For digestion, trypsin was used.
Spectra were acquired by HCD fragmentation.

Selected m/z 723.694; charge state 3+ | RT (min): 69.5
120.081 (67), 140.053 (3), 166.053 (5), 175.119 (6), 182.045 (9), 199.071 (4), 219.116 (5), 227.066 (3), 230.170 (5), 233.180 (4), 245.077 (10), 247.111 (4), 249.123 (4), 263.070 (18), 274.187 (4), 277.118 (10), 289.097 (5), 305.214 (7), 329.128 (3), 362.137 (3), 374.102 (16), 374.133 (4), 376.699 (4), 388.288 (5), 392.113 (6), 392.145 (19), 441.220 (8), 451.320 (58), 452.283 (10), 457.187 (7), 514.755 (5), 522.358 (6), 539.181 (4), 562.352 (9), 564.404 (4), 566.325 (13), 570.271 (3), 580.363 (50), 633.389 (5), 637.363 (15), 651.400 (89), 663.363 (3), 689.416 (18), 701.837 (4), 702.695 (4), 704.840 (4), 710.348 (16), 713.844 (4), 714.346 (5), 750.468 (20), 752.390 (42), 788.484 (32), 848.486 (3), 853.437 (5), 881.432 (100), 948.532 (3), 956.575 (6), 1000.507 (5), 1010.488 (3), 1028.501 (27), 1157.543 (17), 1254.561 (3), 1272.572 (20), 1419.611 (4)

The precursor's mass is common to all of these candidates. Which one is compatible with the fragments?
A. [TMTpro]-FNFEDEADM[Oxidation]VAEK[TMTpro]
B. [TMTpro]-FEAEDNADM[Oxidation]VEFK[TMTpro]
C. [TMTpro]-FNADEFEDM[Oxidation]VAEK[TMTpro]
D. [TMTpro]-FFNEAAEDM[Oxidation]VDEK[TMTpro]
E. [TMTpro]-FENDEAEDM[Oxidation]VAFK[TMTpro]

Candidate C. How many b and y ions does each candidate match? 9 for A, 3 for B, 13 for C, 3 for D and 4 for E.

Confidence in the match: confident, 99%
Annotated peaks:
120.081: F immonium
219.116: internal M[Oxidation]V-CO
227.066: internal DE-H2O
245.077: internal DE
247.111: internal M[Oxidation]V
249.123: internal EF-CO
263.070: internal DM[Oxidation]
277.118: internal EF
305.214: whole tag
362.137: internal DM[Oxidation]V
374.102: internal EDM[Oxidation]-H2O
374.133: internal DEF-H2O
392.113: internal EDM[Oxidation]
392.145: internal DEF
451.320: y1
452.283: b1
539.181: internal FEDM[Oxidation]
562.352: y2-H2O
566.325: b2
580.363: y2
633.389: y3-H2O
637.363: b3
651.400: y3
750.468: y4
752.390: b4
853.437: a5
881.432: b5
948.532: y6-CH4SO
1000.507: a6
1010.488: b6-H2O
1028.501: b6
1157.543: b7
1254.561: b8-H2O
1272.572: b8
1419.611: b9